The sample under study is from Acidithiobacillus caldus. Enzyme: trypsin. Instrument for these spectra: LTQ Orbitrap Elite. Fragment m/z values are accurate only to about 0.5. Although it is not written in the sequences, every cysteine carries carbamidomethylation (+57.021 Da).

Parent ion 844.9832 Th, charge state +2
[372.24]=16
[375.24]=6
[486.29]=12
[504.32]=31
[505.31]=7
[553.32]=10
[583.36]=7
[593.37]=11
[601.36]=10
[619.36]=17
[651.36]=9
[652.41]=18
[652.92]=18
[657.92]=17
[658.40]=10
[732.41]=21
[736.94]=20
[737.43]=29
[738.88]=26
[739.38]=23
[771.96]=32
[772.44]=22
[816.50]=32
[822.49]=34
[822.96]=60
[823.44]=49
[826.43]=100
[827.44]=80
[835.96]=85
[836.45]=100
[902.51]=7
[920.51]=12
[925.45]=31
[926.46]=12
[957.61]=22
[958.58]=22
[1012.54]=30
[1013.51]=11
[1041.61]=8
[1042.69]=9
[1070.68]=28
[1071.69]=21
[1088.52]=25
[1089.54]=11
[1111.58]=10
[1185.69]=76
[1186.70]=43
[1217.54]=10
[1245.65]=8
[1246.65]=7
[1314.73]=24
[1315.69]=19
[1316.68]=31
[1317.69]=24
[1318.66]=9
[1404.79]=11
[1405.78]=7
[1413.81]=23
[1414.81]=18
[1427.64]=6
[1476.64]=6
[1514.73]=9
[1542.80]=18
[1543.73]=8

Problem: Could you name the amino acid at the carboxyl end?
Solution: Lysine, symbol K.

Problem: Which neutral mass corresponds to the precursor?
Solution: 1687.952 Da, found by subtracting 1.00728 from the m/z and multiplying the difference by 2.

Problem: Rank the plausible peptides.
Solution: RKPYSVILLDEVEK (prob. 99%)

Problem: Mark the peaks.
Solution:
- 836.45: prec-H2O(2+)
- 826.43: b7-H2O
- 1185.69: b10
- 1186.70: b10 13C
- 771.96: b13(2+)
- 504.32: y4
- 1070.68: b9
- 1314.73: b11
- 1413.81: b12
- 958.58: y8
- 957.61: b8
- 1071.69: b9 13C
- 732.41: y6
- 1315.69: b11 13C
- 1414.81: b12 13C
- 1542.80: b13
- 619.36: y5
- 657.92: b11(2+)
- 486.29: y4-H2O
- 593.37: b10(2+)
- 1404.79: y12
- 601.36: y5-H2O
- 1042.69: a9
- 1543.73: b13 13C
- 1405.78: y12 13C
- 505.31: y4 13C
- 375.24: y3